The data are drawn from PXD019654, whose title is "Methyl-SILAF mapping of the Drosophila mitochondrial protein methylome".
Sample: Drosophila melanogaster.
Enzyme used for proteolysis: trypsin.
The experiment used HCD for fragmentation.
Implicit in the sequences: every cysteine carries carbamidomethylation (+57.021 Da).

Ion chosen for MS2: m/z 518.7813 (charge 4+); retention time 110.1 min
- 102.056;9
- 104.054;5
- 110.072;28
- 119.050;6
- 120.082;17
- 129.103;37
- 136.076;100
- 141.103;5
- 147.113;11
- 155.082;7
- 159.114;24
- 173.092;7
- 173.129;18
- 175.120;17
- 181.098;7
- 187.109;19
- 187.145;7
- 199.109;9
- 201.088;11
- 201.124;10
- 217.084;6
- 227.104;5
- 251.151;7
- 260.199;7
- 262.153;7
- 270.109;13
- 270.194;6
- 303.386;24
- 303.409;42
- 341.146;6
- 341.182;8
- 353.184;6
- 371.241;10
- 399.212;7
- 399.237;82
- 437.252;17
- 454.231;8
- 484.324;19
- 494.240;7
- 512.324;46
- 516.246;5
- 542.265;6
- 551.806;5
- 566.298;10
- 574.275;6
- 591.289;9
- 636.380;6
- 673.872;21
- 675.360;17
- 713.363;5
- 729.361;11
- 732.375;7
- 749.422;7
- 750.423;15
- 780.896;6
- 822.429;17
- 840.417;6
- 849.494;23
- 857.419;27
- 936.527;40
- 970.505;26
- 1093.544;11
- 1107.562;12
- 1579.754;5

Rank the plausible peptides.
RIELPENLHIQYEYVR
How sure: 99%

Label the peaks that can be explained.
y1 (175.120), y3 (437.252), y4 (566.298), y5 (729.361), y6 (857.419), y7 (970.505), y8 (1107.562), y11++ (732.375), y12++ (780.896), b2 (270.194), b3 (399.237), b4 (512.324), b9++ (551.806), a3 (371.241), a4 (484.324), int(PE-CO) (199.109), int(PE) (227.104), int(LH) (251.151), int(PEN) (341.146), int(LPEN) (454.231), int(ENLH) (494.240), int(PENLH) (591.289), immonium E (102.056), immonium H (110.072), immonium Y (136.076)

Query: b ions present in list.
b2, b3, b4 and b9.

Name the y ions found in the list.
y1, y3, y4, y5, y6, y7, y8, y11 and y12.

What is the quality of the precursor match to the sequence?
Error in ppm: +5.3 (calculated m/z 518.7785).

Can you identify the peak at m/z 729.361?
The ion y5 accounts for m/z 729.361: the last 5 residues (YEYVR), charge 1+.